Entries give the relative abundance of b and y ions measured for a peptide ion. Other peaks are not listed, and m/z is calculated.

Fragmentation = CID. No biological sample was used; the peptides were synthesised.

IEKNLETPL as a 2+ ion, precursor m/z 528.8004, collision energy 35
(229.155 89) [y2]
(243.134 14) [b2]
(243.140 14) [b4 2+]
(299.682 1) [b5 2+]
(330.202 41) [y3]
(364.203 1) [b6 2+]
(371.229 2) [b3]
(407.737 1) [y7 2+]
(414.727 1) [b7 2+]
(459.245 5) [y4]
(463.253 10) [b8 2+]
(472.258 2) [y8 2+]
(485.272 5) [b4]
(572.329 1) [y5]
(598.356 11) [b5]
(686.372 4) [y6]
(727.398 43) [b6]
(814.467 37) [y7]
(828.446 100) [b7]
(925.499 1) [b8]
(943.509 6) [y8]

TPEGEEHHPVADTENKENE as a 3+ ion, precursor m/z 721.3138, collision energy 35
(260.124 1) [y4 2+]
(262.103 5) [y2]
(317.146 1) [y5 2+]
(328.150 7) [b3]
(385.172 1) [b4]
(390.662 1) [b7 2+]
(391.146 2) [y3]
(432.191 1) [y7 2+]
(459.191 19) [b8 2+]
(507.717 3) [b9 2+]
(514.214 6) [b5]
(519.241 7) [y4]
(525.223 1) [y9 2+]
(557.252 27) [b10 2+]
(574.757 1) [y10 2+]
(592.770 27) [b11 2+]
(623.283 70) [y11 2+]
(633.284 21) [y5]
(643.257 22) [b6]
(650.284 54) [b12 2+]
(691.813 28) [y12 2+]
(700.807 8) [b13 2+]
(760.342 25) [y13 2+]
(762.326 23) [y6]
(765.329 27) [b14 2+]
(780.316 21) [b7]
(822.350 30) [b15 2+]
(824.864 14) [y14 2+]
(863.374 35) [y7]
(886.398 25) [b16 2+]
(889.385 16) [y15 2+]
(917.375 100) [b8]
(917.896 100) [y16 2+]
(950.919 18) [b17 2+]
(978.401 23) [y8]
(982.417 46) [y17 2+]
(1007.940 15) [b18 2+]
(1014.428 2) [b9]
(1030.943 10) [y18 2+]
(1049.438 41) [y9]
(1113.496 3) [b10]
(1148.507 6) [y10]
(1184.533 3) [b11]
(1245.559 29) [y11]
(1299.560 2) [b12]
(1382.618 1) [y12]
(1400.608 1) [b13]
(1529.650 1) [b14]
(1643.693 1) [b15]

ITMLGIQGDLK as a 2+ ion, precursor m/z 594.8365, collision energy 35
(215.139 9) [b2]
(260.197 8) [y2]
(337.198 1) [y6 2+]
(346.180 13) [b3]
(375.224 5) [y3]
(422.250 2) [y8 2+]
(432.245 28) [y4]
(459.264 29) [b4]
(487.771 39) [y9 2+]
(516.285 12) [b5]
(538.294 9) [y10 2+]
(560.304 26) [y5]
(629.369 13) [b6]
(673.388 17) [y6]
(730.409 100) [y7]
(757.428 14) [b7]
(814.449 4) [b8]
(843.493 35) [y8]
(929.476 12) [b9]
(974.534 50) [y9]
(1042.560 14) [b10]
(1075.582 8) [y10]

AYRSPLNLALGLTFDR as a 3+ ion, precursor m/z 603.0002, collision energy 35
(175.119 1) [y1]
(196.108 1) [b3 2+]
(219.111 1) [y3 2+]
(235.108 1) [b2]
(269.635 1) [y4 2+]
(288.150 1) [b5 2+]
(290.146 4) [y2]
(326.177 1) [y5 2+]
(344.692 1) [b6 2+]
(391.209 2) [b3]
(401.714 2) [b7 2+]
(411.229 8) [y7 2+]
(437.214 42) [y3]
(446.748 4) [y8 2+]
(458.256 16) [b8 2+]
(478.241 2) [b4]
(493.775 39) [b9 2+]
(503.290 4) [y9 2+]
(538.262 39) [y4]
(550.317 100) [b10 2+]
(560.311 6) [y10 2+]
(575.294 16) [b5]
(578.827 50) [b11 2+]
(616.854 2) [y11 2+]
(635.369 47) [b12 2+]
(651.346 20) [y5]
(665.380 1) [y12 2+]
(685.893 76) [b13 2+]
(688.378 2) [b6]
(708.367 77) [y6]
(786.946 1) [y14 2+]
(802.421 6) [b7]
(816.941 7) [b15 2+]
(821.452 28) [y7]
(868.478 1) [y15 2+]
(892.489 6) [y8]
(915.505 3) [b8]
(986.542 8) [b9]
(1005.573 1) [y9]
(1099.626 1) [b10]
(1156.647 1) [b11]
(1232.700 1) [y11]
(1269.731 1) [b12]
(1416.785 1) [y13]

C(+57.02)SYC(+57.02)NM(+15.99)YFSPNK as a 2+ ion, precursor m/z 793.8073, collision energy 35
(248.070 4) [b2]
(261.156 7) [y2]
(358.208 51) [y3]
(411.133 11) [b3]
(445.241 100) [y4]
(451.707 1) [y7 2+]
(571.164 6) [b4]
(588.744 5) [y9 2+]
(592.309 35) [y5]
(670.276 29) [y10 2+]
(685.207 12) [b5]
(713.792 6) [y11 2+]
(755.372 25) [y6]
(832.242 4) [b6]
(902.408 14) [y7]
(995.306 10) [b7]
(1016.451 46) [y8]
(1142.374 40) [b8]
(1176.481 51) [y9]
(1229.406 34) [b9]
(1326.459 2) [b10]
(1339.545 24) [y10]
(1426.577 2) [y11]
(1440.502 6) [b11]

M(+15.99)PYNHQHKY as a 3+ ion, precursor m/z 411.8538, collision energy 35
(182.081 11) [y1]
(245.095 4) [b2]
(288.150 3) [y4 2+]
(310.176 7) [y2]
(330.134 2) [b5 2+]
(356.680 8) [y5 2+]
(394.163 52) [b6 2+]
(408.159 1) [b3]
(413.701 1) [y6 2+]
(447.235 11) [y3]
(462.693 11) [b7 2+]
(495.233 30) [y7 2+]
(522.202 2) [b4]
(526.740 28) [b8 2+]
(543.759 100) [y8 2+]
(575.294 3) [y4]
(659.261 2) [b5]

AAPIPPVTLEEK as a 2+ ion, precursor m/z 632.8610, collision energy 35
(240.134 2) [b3]
(276.155 1) [y2]
(353.218 8) [b4]
(405.198 1) [y3]
(408.229 1) [y7 2+]
(450.271 1) [b5]
(456.755 7) [y8 2+]
(513.297 1) [y9 2+]
(518.282 1) [y4]
(547.324 1) [b6]
(561.824 100) [y10 2+]
(597.342 1) [y11 2+]
(619.330 1) [y5]
(646.392 1) [b7]
(718.398 1) [y6]
(747.440 1) [b8]
(815.451 1) [y7]
(860.524 1) [b9]
(912.504 37) [y8]
(989.567 1) [b10]
(1025.588 1) [y9]
(1118.609 1) [b11]
(1122.641 1) [y10]

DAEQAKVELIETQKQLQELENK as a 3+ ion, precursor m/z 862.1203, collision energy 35
(252.145 1) [y4 2+]
(261.156 18) [y2]
(316.114 12) [b3]
(322.156 2) [b6 2+]
(390.198 9) [y3]
(436.211 3) [b8 2+]
(437.237 2) [y7 2+]
(444.173 12) [b4]
(492.753 10) [b9 2+]
(501.267 4) [y8 2+]
(503.282 27) [y4]
(515.210 19) [b5]
(549.295 9) [b10 2+]
(565.314 16) [y9 2+]
(613.817 11) [b11 2+]
(629.344 7) [y10 2+]
(632.325 30) [y5]
(643.305 14) [b6]
(664.341 11) [b12 2+]
(679.867 25) [y11 2+]
(728.370 16) [b13 2+]
(742.373 35) [b7]
(744.389 27) [y12 2+]
(760.384 38) [y6]
(792.417 8) [b14 2+]
(800.931 41) [y13 2+]
(857.473 1) [y14 2+]
(871.416 28) [b8]
(873.468 43) [y7]
(912.989 21) [b16 2+]
(921.994 29) [y15 2+]
(971.528 89) [y16 2+]
(977.018 19) [b17 2+]
(984.500 98) [b9]
(1001.526 69) [y8]
(1035.576 99) [y17 2+]
(1041.539 36) [b18 2+]
(1071.094 100) [y18 2+]
(1097.584 77) [b10]
(1129.621 93) [y9]
(1162.603 60) [b20 2+]
(1199.645 22) [y20 2+]
(1219.624 48) [b21 2+]
(1226.626 31) [b11]
(1235.163 4) [y21 2+]
(1257.680 13) [y10]
(1327.674 9) [b12]
(1358.727 13) [y11]
(1455.733 10) [b13]
(1487.770 8) [y12]
(1583.828 5) [b14]
(1600.854 1) [y13]
(1711.886 1) [b15]
(1713.938 1) [y14]
(1824.970 1) [b16]
(1842.981 1) [y15]
(1953.029 1) [b17]

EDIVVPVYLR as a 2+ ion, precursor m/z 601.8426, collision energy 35
(175.119 1) [y1]
(245.077 2) [b2]
(288.203 1) [y2]
(324.197 1) [y5 2+]
(358.161 7) [b3]
(373.732 1) [y6 2+]
(423.266 1) [y7 2+]
(451.266 2) [y3]
(457.229 11) [b4]
(479.808 2) [y8 2+]
(537.321 1) [y9 2+]
(550.335 1) [y4]
(556.298 28) [b5]
(647.388 100) [y5]
(653.350 1) [b6]
(746.456 25) [y6]
(752.419 1) [b7]
(845.524 17) [y7]
(915.482 1) [b8]
(958.608 3) [y8]
(1028.566 1) [b9]